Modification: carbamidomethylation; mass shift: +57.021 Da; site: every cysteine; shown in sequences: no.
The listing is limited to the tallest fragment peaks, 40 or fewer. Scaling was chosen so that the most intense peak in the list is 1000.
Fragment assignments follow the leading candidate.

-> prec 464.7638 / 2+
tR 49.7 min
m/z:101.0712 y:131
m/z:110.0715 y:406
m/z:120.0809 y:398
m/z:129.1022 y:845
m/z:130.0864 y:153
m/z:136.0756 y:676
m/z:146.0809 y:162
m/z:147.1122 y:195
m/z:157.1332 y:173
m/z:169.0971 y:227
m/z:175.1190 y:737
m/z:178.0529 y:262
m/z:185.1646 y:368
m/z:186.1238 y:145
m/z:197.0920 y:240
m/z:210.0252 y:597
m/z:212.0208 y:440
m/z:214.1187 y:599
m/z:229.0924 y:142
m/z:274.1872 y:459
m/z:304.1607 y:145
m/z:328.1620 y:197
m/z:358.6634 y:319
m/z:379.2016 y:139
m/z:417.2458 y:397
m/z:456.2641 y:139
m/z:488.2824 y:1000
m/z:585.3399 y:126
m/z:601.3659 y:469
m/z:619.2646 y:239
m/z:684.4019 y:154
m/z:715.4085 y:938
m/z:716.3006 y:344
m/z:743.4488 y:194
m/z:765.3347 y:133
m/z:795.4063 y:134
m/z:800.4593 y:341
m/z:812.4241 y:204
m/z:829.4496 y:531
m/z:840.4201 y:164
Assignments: [(175.1190, "y1+"), (304.1607, "y2+"), (417.2458, "y3+"), (488.2824, "y4+"), (601.3659, "y5+"), (715.4085, "y6+"), (829.4496, "y7+"), (214.1187, "b2+"), (328.1620, "b3+"), (812.4241, "y7-NH3+"), (197.0920, "b2-NH3+"), (186.1238, "a2+"), (229.0924, "int. NN")]
Interpretation: VNNLALER
Assignment confidence: near certain
Other possibilities: n/a
Elemental formula: C39H69N13O13; Monoisotopic mass: 927.5138 Da; Precursor error: -0.8 ppm; Intensity explained: 42%; Bond coverage: 7 of 7; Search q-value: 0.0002; From protein: BMP/retinoic acid-inducible neural-specific protein 2 (Brinp2, Q6DFY8); Position in protein: 97-104; Order not fixed by the main ion series: none

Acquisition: The sample was prepared from Mus musculus. Experimental condition: genotype: wild type; material: forebrain; extract: integral membrane fraction (carbonate-extracted); time: adult. Enzymatic digestion was performed using trypsin.